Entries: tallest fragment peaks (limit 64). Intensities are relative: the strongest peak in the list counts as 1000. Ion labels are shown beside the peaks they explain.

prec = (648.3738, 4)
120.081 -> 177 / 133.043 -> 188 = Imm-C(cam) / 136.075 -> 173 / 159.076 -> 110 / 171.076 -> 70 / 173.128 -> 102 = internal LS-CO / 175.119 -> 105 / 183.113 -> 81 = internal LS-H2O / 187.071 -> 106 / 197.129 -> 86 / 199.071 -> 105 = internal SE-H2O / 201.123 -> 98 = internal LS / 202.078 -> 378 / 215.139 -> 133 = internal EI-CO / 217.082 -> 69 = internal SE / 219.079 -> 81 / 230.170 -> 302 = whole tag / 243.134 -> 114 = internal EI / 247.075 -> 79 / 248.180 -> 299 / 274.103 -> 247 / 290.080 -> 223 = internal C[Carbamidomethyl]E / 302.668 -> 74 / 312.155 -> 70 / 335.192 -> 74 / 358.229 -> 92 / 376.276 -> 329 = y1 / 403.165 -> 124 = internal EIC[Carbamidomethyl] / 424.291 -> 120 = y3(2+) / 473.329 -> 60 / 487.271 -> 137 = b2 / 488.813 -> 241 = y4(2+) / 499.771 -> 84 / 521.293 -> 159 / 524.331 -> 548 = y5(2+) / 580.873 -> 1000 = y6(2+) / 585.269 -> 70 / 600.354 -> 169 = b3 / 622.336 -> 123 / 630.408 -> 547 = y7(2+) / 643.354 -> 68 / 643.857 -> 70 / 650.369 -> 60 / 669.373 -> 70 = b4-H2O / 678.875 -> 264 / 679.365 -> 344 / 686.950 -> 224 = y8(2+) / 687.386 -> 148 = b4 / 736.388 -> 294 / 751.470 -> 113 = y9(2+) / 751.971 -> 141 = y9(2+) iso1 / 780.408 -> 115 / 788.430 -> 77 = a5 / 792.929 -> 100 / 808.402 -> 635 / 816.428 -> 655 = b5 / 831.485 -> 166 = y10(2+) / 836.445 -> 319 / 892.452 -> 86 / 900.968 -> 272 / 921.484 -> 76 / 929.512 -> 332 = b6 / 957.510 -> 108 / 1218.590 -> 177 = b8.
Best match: [TMT6plex]-EQLSEIC[Carbamidomethyl]ELVIAENK[TMT6plex]K[TMT6plex] (prob. 0.99)
Formula: C105[13C]12H199N24[15N]3O35S
Precursor mass error: +0.2 ppm
Share of listed intensity explained: 55%
Cleavages seen: 13 of 15
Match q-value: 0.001
Measured neutral mass: 2589.466 Da
Residues the ladder does not order: E1-Q2, N14-K15

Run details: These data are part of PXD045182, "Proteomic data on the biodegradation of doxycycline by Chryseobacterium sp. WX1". The sample derives from Chryseobacterium sp. P567. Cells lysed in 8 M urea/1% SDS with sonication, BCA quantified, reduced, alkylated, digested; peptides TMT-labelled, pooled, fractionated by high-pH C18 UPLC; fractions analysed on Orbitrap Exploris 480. Sample conditions: strain: WX1; material: cells; time: 24 h; medium: doxycycline degradation medium. For digestion, trypsin was used. Setup: Orbitrap Exploris 480, HCD.